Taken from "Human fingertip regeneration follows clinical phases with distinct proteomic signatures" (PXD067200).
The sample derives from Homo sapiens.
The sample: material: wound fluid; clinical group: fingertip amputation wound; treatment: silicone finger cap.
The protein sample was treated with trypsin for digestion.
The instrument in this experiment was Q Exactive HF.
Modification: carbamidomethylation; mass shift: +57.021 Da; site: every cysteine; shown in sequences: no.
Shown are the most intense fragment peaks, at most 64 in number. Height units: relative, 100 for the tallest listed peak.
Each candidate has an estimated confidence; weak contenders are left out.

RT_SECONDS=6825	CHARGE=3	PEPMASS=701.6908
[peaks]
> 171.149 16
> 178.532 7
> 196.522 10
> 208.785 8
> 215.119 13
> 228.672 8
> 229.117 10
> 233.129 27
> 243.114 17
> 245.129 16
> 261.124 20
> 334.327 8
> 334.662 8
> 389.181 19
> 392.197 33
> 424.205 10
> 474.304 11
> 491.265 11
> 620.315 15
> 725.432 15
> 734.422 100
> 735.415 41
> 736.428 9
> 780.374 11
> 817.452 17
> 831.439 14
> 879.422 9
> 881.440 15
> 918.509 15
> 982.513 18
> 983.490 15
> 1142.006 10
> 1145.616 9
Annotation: internal VE (229.117) | a2 (233.129) | b2-H2O (243.114) | internal PF (245.129) | b2 (261.124) | b3 (389.181) | internal PFF (392.197) | y4 (474.304) | internal PFFV (491.265) | y6 (734.422) | b6 (780.374) | y7-CH4SO (817.452) | y8-CH4SO (918.509) | y8 (982.513)
Rank 1: (+42.01)-AFQPFFVELTM(+15.99)PYSVIR
Assignment confidence: tentative
Observed mass: 2102.051 Da